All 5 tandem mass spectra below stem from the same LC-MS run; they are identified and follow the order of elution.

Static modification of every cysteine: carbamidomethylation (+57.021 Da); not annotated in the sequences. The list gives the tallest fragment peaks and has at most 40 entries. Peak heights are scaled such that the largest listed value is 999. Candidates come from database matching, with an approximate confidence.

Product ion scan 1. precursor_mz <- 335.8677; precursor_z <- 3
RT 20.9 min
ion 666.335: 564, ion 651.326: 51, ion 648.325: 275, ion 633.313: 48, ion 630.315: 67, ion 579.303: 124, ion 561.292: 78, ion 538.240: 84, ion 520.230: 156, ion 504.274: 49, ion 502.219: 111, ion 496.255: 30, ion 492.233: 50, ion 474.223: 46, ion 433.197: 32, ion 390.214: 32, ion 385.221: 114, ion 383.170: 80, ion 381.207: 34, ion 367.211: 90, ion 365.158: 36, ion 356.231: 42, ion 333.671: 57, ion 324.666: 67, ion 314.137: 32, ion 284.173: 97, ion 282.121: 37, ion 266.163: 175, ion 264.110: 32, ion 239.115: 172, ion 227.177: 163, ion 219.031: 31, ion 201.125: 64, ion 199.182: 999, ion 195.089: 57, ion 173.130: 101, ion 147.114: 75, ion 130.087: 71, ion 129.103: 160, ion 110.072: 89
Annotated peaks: 147.114 (y1 +K), 284.173 (y2 +H), 385.221 (y3 +T), 579.303 (y5 +GH), 666.335 (y6 +S), 333.671 (y6++), 390.214 (y7++ +I), 227.177 (b2 +IL), 129.103 (y1-H2O), 130.087 (y1-NH3), 266.163 (y2-H2O), 367.211 (y3-H2O), 504.274 (y4-H2O), 561.292 (y5-H2O), 648.325 (y6-H2O), 324.666 (y6-H2O++), 381.207 (y7-H2O++), 199.182 (a2), 173.130 (int. IS-CO), 195.089 (int. GH), 201.125 (int. IS), 239.115 (int. HT), 264.110 (int. SGH-H2O), 282.121 (int. SGH), 383.170 (int. SGHT), 433.197 (int. GHTH), 110.072 (imm(H))
Peptide: ILISGHTHK
Probability correct: 0.99
Alternatives: nothing close
Mods: none; Cleavages seen: 6 of 8; Measured neutral mass: 1004.581 Da

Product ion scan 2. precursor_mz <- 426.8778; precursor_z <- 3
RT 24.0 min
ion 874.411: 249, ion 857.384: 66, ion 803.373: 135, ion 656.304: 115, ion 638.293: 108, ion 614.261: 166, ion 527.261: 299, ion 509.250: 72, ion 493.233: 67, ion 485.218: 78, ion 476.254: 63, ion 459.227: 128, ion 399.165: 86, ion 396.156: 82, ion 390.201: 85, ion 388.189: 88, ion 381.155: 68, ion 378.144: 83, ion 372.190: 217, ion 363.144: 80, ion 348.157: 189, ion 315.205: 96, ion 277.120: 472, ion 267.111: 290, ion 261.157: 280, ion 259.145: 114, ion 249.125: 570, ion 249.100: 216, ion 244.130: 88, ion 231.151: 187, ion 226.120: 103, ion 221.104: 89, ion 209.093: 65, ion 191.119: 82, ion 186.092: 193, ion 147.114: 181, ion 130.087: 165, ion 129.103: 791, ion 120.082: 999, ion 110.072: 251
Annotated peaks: 147.114 (y1 +K), 261.157 (y2 +N), 390.201 (y3 +E), 527.261 (y4 +H), 656.304 (y5 +E), 803.373 (y6 +F), 874.411 (y7 +A), 476.254 (b4), 129.103 (y1-H2O), 130.087 (y1-NH3), 244.130 (y2-NH3), 372.190 (y3-H2O), 509.250 (y4-H2O), 638.293 (y5-H2O), 857.384 (y7-NH3), 259.145 (b2-NH3), 388.189 (b3-NH3), 459.227 (b4-NH3), 249.100 (int. EH-H2O), 249.125 (int. FE-CO), 267.111 (int. EH), 277.120 (int. FE), 348.157 (int. FEA), 363.144 (int. HEN-H2O), 378.144 (int. EHE-H2O), 381.155 (int. HEN), 396.156 (int. EHE), 485.218 (int. AFEH), 110.072 (imm(H)), 120.082 (imm(F))
Peptide: KFEAFEHENK
Probability correct: 0.99
Alternatives: nothing close
Mods: none; Cleavages seen: 7 of 9; Measured neutral mass: 1277.612 Da

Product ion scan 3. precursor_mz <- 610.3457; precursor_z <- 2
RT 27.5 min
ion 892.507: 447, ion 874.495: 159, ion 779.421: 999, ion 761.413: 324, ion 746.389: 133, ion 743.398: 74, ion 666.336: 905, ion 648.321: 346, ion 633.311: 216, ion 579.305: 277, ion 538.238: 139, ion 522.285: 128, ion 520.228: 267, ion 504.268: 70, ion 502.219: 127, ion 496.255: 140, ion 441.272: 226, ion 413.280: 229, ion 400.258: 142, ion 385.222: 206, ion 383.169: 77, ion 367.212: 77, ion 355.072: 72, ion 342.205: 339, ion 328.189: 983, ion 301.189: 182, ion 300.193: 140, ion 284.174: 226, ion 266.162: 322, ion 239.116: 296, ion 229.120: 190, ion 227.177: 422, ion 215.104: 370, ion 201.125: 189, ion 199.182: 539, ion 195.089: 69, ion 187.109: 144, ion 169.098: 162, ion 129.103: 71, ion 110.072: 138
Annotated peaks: 284.174 (y2 +HK), 385.222 (y3 +T), 522.285 (y4 +H), 579.305 (y5 +G), 666.336 (y6 +S), 779.421 (y7 +I), 892.507 (y8 +L), 215.104 (b2 +VD), 328.189 (b3 +I), 441.272 (b4 +L), 129.103 (y1-H2O), 266.162 (y2-H2O), 367.212 (y3-H2O), 504.268 (y4-H2O), 648.321 (y6-H2O), 761.413 (y7-H2O), 874.495 (y8-H2O), 187.109 (a2), 300.193 (a3), 413.280 (a4), 195.089 (int. GH), 199.182 (int. IL-CO), 201.125 (int. IS), 227.177 (int. IL), 229.120 (int. DI), 239.116 (int. HT), 342.205 (int. DIL), 383.169 (int. SGHT), 110.072 (imm(H))
Peptide: VDILISGHTHK
Probability correct: 0.99
Alternatives: nothing close
Mods: none; Cleavages seen: 8 of 10; Measured neutral mass: 1218.677 Da

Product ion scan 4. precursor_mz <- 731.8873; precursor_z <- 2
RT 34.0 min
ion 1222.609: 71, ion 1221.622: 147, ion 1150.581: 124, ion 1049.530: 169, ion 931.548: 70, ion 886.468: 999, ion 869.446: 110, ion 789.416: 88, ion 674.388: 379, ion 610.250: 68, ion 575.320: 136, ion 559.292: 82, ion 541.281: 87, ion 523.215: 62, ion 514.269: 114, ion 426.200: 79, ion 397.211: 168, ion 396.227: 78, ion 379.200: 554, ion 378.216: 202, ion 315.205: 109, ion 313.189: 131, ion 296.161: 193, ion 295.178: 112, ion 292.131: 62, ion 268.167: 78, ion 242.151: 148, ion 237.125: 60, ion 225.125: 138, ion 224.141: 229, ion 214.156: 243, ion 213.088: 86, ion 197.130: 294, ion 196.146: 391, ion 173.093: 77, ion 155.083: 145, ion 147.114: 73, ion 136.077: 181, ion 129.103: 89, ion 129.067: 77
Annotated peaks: 147.114 (y1 +K), 575.320 (y5), 674.388 (y6 +V), 789.416 (y7 +D), 886.468 (y8 +P), 1049.530 (y9 +Y), 1150.581 (y10 +T), 1221.622 (y11 +A), 242.151 (b2 +QL), 313.189 (b3 +A), 129.103 (y1-H2O), 869.446 (y8-NH3), 224.141 (b2-H2O), 225.125 (b2-NH3), 295.178 (b3-H2O), 296.161 (b3-NH3), 396.227 (b4-H2O), 397.211 (b4-NH3), 559.292 (b5-H2O), 214.156 (a2), 155.083 (int. AT-H2O), 173.093 (int. AT), 213.088 (int. PD), 426.200 (int. PDVN), 136.077 (imm(Y))
Peptide: QLATYPDVNNSIK
Probability correct: 0.99
Alternatives: nothing close
Mods: none; Cleavages seen: 8 of 12; Measured neutral mass: 1461.760 Da

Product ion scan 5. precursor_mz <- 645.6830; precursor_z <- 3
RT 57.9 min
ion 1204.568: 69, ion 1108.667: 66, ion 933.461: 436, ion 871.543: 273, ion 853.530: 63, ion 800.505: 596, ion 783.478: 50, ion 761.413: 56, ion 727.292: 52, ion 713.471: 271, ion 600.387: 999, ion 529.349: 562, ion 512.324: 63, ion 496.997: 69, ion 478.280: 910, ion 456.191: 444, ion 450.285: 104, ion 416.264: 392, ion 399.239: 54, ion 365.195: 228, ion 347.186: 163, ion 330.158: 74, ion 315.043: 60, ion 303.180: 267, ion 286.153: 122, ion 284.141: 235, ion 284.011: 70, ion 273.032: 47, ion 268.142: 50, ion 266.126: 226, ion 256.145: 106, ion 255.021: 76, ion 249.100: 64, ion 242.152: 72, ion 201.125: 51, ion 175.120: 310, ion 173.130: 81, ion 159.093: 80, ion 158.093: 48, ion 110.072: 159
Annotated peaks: 175.120 (y1 +R), 303.180 (y2 +Q), 416.264 (y3 +L), 529.349 (y4 +L), 600.387 (y5 +A), 713.471 (y6 +L), 800.505 (y7 +S), 871.543 (y8 +A), 266.126 (b2 +HQ), 365.195 (b3 +V), 478.280 (b4 +I), 761.413 (b6 +PW), 933.461 (b8 +GD), 158.093 (y1-NH3), 286.153 (y2-NH3), 399.239 (y3-NH3), 512.324 (y4-NH3), 783.478 (y7-NH3), 853.530 (y8-H2O), 249.100 (b2-NH3), 347.186 (b3-H2O), 1204.568 (b11-H2O), 450.285 (a4), 173.130 (int. SL-CO), 201.125 (int. SL), 242.152 (int. LQ), 256.145 (int. PW-CO), 284.141 (int. PW), 456.191 (int. PWGD), 110.072 (imm(H)), 159.093 (imm(W))
Peptide: HQVIPWGDMASLALLQR
Probability correct: 0.99
Alternatives: nothing close
Mods: none; Cleavages seen: 13 of 16; Measured neutral mass: 1934.027 Da

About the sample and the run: The sample originates from Homo sapiens. MS/MS fragmentation: HCD.